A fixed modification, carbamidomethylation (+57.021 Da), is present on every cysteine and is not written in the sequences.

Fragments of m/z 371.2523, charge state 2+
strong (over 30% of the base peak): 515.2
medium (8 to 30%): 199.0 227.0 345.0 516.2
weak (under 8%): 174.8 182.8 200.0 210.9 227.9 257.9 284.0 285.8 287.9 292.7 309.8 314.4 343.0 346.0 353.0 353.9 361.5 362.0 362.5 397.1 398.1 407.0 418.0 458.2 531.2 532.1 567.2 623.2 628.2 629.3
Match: LLGIGLR
Confidence in the match: 65%
Not ruled out: LIGIGLR (confidence 30%)
These differ only by I and L, which have the same mass.
Identified fragments, assuming the first: a2+ (199.0); b2+ (227.0); b3+ (284.0); y3+ (345.0); precursor-H2O++ (362.0); b4+ (397.1); b4+ iso1 (398.1); y4+ (458.2); y5+ (515.2); y5+ iso1 (516.2); y6+ (628.2); y6+ iso1 (629.3)

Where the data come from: The sample was taken from Rhizobium cf. leguminosarum. Whole-cell lysates in SDS buffer, acetone precipitation, urea/thiourea resuspension, TCEP reduction, chloroacetamide alkylation, overnight trypsin digestion, C18 StageTip cleanup; label-free DDA on LTQ Orbitrap Elite. Sample details: material: whole cell lysate; treatment: sulfoquinovose. Enzyme used for proteolysis: trypsin. Measured on LTQ Orbitrap Elite (CID). Fragment tolerance: 0.5 m/z.